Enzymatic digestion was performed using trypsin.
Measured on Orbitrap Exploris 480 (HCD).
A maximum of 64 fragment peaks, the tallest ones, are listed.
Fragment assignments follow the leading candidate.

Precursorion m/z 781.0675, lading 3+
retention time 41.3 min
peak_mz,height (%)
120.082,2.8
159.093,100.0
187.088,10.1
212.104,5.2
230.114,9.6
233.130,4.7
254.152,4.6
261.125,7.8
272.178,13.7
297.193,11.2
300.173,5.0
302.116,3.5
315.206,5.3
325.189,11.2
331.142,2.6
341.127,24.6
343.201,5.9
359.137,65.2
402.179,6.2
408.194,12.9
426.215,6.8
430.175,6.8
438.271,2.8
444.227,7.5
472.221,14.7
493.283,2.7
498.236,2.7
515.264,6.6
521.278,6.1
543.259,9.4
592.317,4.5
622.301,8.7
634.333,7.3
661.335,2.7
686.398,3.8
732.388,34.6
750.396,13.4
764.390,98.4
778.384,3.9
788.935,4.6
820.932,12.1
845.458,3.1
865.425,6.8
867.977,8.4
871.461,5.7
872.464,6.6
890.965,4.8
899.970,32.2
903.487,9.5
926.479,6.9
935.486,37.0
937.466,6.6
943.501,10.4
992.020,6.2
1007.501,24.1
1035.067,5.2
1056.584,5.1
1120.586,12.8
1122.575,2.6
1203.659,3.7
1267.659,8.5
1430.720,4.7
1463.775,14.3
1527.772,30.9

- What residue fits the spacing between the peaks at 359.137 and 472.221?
  gap=113.084; residue=leucine or isoleucine (L/I); residue mass=113.084

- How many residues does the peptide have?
  A total of 22 residues.

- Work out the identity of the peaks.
  120.082,imm. F
159.093,imm. W
212.104,internal-AGT-H2O
230.114,internal-AGT
233.130,internal-PY-CO
261.125,internal-PY
272.178,internal-WI-CO
300.173,internal-WI
302.116,internal-DW
331.142,a3
341.127,b3-H2O
343.201,internal-IAGT
359.137,b3
408.194,internal-PYF
444.227,a4
472.221,b4
515.264,a5
521.278,internal-IPYF
543.259,b5
592.317,internal-PYFIA
622.301,y6
634.333,y12++
686.398,y7-CH4SO
732.388,y7-H2O
750.396,y7
764.390,y14++
788.935,y15-CH4SO++
820.932,y15++
865.425,y8
871.461,y16++
872.464,y9-CH4SO
890.965,y17-H2O++
899.970,y17++
903.487,y18-CH4SO++
926.479,y18-H2O++
935.486,y18++
943.501,y10-CH4SO
992.020,y19++
1007.501,y10
1056.584,y11-CH4SO
1120.586,y11
1203.659,y12-CH4SO
1267.659,y12
1430.720,y13
1463.775,y14-CH4SO
1527.772,y14

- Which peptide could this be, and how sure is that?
  GDWIAGTIPYFIAADKGGM(ox)VSR
Chance of being right: 0.99

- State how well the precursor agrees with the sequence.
  +10.0 ppm, based on a calculated m/z of 781.0597.

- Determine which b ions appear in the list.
  b3, b4 and b5.

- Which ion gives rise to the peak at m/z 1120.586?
  Peak m/z 1120.586 -> y11: the last 11 residues (IAADKGGMVSR), charge 1+.